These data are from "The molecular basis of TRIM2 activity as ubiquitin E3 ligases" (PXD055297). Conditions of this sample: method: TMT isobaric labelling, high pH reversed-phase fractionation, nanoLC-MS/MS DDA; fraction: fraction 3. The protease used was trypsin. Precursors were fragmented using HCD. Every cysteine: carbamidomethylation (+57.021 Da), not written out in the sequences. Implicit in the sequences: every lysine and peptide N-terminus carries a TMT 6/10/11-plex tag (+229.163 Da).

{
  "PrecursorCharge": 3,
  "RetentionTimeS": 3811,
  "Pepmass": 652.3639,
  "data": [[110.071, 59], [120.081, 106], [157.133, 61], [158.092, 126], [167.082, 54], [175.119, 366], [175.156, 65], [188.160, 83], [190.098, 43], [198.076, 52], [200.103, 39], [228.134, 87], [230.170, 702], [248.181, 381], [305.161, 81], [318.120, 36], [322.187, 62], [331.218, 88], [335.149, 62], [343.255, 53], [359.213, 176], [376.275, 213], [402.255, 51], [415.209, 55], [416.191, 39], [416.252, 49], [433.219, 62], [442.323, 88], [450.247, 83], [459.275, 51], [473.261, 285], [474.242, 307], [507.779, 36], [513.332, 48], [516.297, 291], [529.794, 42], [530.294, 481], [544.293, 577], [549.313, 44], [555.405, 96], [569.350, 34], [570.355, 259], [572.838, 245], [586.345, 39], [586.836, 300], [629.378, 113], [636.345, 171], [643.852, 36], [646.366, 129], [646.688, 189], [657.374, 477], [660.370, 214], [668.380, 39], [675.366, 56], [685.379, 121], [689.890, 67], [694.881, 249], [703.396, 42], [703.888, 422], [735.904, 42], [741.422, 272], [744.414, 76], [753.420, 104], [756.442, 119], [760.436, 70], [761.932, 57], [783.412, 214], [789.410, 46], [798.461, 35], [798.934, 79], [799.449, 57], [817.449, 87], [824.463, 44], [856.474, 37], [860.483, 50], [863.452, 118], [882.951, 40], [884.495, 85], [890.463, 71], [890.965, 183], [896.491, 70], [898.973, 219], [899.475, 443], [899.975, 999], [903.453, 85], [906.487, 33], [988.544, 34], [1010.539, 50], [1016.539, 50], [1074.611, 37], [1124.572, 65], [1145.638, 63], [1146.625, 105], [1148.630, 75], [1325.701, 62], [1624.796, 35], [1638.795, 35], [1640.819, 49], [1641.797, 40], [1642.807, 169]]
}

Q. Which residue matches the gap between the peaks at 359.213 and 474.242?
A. Gap 115.029: aspartate (D), residue mass 115.027.

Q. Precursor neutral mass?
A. 1954.070 Da, the result of (m/z minus 1.00728) times 3.

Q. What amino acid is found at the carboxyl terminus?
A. Arginine (R).

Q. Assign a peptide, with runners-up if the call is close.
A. EDKNNLFSVQFR
How sure: confident, 99%
Next best: n/a

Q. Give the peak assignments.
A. 175.119 -> y1, 322.187 -> y2, 450.247 -> y3, 549.313 -> y4, 636.345 -> y5, 783.412 -> y6, 896.491 -> y7, 1010.539 -> y8, 1124.572 -> y9, 741.422 -> y10 2+, 798.934 -> y11 2+, 359.213 -> b1, 474.242 -> b2, 416.252 -> b3 2+, 530.294 -> b5 2+, 586.836 -> b6 2+, 660.370 -> b7 2+, 703.888 -> b8 2+, 753.420 -> b9 2+, 817.449 -> b10 2+, 158.092 -> y1-NH3, 305.161 -> y2-NH3, 433.219 -> y3-NH3, 694.881 -> b8-H2O 2+, 744.414 -> b9-H2O 2+, 331.218 -> a1, 646.688 -> prec-NH3 3+, 120.081 -> imm(F), 230.170 -> whole tag

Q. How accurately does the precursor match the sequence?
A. The calculated m/z comes out at 652.3632, for an error of +1.1 ppm.

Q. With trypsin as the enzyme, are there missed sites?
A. After K3; 1 in total.

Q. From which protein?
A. Presequence protease, mitochondrial (Pitrm1, Q8K411, Mus musculus), residues 82 to 93.